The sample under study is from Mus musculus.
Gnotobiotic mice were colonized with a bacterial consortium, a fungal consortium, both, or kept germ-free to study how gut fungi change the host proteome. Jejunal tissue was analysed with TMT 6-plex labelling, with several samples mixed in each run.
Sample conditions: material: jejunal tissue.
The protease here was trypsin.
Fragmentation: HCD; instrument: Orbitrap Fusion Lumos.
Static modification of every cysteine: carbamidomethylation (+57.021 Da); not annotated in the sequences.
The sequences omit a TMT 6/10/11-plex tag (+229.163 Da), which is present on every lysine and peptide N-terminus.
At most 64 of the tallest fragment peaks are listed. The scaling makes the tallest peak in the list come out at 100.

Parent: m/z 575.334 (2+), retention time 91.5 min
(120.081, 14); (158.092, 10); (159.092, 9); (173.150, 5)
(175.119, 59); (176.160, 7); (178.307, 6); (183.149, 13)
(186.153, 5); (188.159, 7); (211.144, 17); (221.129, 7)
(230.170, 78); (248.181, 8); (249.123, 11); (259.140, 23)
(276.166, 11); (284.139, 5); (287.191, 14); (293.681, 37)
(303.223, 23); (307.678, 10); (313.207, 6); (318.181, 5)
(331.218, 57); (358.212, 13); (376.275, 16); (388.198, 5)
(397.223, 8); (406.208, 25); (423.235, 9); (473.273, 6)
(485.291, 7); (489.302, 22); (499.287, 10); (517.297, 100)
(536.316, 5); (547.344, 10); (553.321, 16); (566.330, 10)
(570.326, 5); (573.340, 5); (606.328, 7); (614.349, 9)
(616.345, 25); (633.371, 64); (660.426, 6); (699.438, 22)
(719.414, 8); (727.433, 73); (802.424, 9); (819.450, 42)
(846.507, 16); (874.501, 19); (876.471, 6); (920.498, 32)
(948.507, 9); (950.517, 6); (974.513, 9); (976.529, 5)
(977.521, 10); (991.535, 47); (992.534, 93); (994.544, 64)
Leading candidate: TWPIFTR (99%)
Modified residues: only the fixed ones
Share of listed intensity explained: 63%
Bond coverage: 6 of 6
Observed mass: 1148.653 Da
Order not shown by the fragments: none
Fragment matches:
(120.081, 14) <imm F>; (158.092, 10) <y1-NH3>; (159.092, 9) <imm W>; (173.150, 5) <?>
(175.119, 59) <y1>; (176.160, 7) <?>; (178.307, 6) <?>; (183.149, 13) <int. PI-CO>
(186.153, 5) <?>; (188.159, 7) <?>; (211.144, 17) <int. PI>; (221.129, 7) <int. FT-CO>
(230.170, 78) <cleaved tag>; (248.181, 8) <?>; (249.123, 11) <int. FT>; (259.140, 23) <y2-NH3>
(276.166, 11) <y2>; (284.139, 5) <int. WP>; (287.191, 14) <?>; (293.681, 37) <?>
(303.223, 23) <a1>; (307.678, 10) <?>; (313.207, 6) <?>; (318.181, 5) <?>
(331.218, 57) <b1>; (358.212, 13) <int. PIF>; (376.275, 16) <?>; (388.198, 5) <?>
(397.223, 8) <int. WPI>; (406.208, 25) <y3-NH3>; (423.235, 9) <y3>; (473.273, 6) <?>
(485.291, 7) <?>; (489.302, 22) <a2>; (499.287, 10) <b2-H2O>; (517.297, 100) <b2>
(536.316, 5) <y4>; (547.344, 10) <?>; (553.321, 16) <?>; (566.330, 10) <precursor-H2O++>
(570.326, 5) <?>; (573.340, 5) <?>; (606.328, 7) <?>; (614.349, 9) <b3>
(616.345, 25) <y5-NH3>; (633.371, 64) <y5>; (660.426, 6) <?>; (699.438, 22) <a4>
(719.414, 8) <?>; (727.433, 73) <b4>; (802.424, 9) <y6-NH3>; (819.450, 42) <y6>
(846.507, 16) <a5>; (874.501, 19) <b5>; (876.471, 6) <?>; (920.498, 32) <?>
(948.507, 9) <?>; (950.517, 6) <?>; (974.513, 9) <?>; (976.529, 5) <?>
(977.521, 10) <?>; (991.535, 47) <?>; (992.534, 93) <?>; (994.544, 64) <?>